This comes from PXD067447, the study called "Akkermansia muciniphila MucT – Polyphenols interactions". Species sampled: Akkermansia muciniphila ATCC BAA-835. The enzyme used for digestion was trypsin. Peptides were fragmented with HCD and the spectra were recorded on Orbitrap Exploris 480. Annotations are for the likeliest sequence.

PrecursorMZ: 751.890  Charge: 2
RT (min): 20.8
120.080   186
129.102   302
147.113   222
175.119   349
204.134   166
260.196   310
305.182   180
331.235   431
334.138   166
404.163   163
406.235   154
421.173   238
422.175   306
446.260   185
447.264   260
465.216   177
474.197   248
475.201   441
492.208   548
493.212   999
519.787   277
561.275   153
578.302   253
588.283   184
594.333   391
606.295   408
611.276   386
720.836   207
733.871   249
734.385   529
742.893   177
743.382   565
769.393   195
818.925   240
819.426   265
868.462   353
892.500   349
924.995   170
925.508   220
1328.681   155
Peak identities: 175.12 (y1 +R), 611.28 (y5), 892.50 (b8), 1328.68 (b12), 742.89 (prec-H2O^2), 743.38 (prec-NH3^2), 120.08 (Imm-F)
Peptide candidates:
- RGTLHVLDSSFDR - low, 60%